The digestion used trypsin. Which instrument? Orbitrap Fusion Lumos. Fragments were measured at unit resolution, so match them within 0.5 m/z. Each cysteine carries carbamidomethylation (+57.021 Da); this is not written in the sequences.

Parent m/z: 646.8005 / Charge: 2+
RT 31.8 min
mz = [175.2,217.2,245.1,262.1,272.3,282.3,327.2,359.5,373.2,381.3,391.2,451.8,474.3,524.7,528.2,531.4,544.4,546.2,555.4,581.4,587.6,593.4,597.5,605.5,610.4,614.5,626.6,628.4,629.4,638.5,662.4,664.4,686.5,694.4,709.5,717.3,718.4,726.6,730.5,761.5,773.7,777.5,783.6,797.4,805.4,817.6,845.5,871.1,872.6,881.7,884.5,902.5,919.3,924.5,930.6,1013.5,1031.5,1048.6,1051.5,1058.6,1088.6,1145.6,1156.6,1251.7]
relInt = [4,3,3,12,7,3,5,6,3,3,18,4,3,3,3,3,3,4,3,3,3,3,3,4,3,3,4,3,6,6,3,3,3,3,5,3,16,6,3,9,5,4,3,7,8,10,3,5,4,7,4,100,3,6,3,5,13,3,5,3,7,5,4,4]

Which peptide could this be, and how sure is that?
#1 M(+15.99)NEPSPFDAIR (99%)

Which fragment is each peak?
| m/z | ion |
|---|---|
| 175.2 | y1 |
| 245.1 | b2-17 |
| 262.1 | b2 |
| 373.2 | b3-18 |
| 391.2 | b3 |
| 451.8 | y8^2 |
| 474.3 | y4 |
| 718.4 | y6 |
| 805.4 | y7 |
| 884.5 | y8-18 |
| 902.5 | y8 |
| 1013.5 | y9-18 |
| 1031.5 | y9 |
| 1145.6 | y10 |